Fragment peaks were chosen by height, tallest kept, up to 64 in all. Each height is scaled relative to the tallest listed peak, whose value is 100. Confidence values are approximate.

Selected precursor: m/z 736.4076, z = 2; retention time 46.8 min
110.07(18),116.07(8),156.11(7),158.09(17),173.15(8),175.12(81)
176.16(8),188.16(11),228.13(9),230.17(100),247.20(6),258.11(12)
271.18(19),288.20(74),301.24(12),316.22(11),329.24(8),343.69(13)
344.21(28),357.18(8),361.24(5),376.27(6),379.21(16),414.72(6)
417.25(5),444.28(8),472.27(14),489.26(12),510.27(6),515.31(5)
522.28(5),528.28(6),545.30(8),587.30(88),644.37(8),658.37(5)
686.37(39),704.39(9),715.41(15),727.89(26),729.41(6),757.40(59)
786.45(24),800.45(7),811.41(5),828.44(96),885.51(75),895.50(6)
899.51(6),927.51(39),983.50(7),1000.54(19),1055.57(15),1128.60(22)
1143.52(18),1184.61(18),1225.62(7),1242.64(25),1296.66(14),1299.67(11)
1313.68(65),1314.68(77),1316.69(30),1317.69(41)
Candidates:
- (+229.16)-NQDVAAVQEIR | 0.99
Mods: a TMT 6/10/11-plex tag on the N-terminus
Calculated monoisotopic mass: 1470.7993 Da
Precursor mass error: +0.9 ppm
Explained intensity: 67%
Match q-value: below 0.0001
Interpreted peaks:
230.17: intact tag
828.44: b6
587.30: b3
175.12: y1
885.51: y8
288.20: y2
757.40: b5
927.51: b7
686.37: b4
344.21: b1
727.89: p-NH3++
786.45: y7
1128.60: y10
1000.54: y9
271.18: y2-NH3
1184.61: b9
158.09: y1-NH3
1055.57: b8
715.41: y6
472.27: b2
258.11: internal QE
316.22: a1
228.13: internal VQ
357.18: internal VQE
644.37: y5
444.28: a2
545.30: y4
800.45: a6
528.28: y4-NH3
899.51: a7
729.41: a5
658.37: a4
811.41: b6-NH3
417.25: y3

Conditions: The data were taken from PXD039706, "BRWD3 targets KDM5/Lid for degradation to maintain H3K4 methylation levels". In terms of species, the sample is from Drosophila melanogaster. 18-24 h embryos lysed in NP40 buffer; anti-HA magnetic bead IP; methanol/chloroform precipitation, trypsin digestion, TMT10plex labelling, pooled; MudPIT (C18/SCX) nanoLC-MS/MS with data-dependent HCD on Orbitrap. Sample conditions: material: embryos; time: 18-24 h after egg laying; extract: anti-HA immunoprecipitation; mixed conditions: BRWD3-HA IP and Oregon-R control IP, 3 replicates each. The digest was prepared with trypsin. Precursors were fragmented using HCD; instrument: Orbitrap Fusion.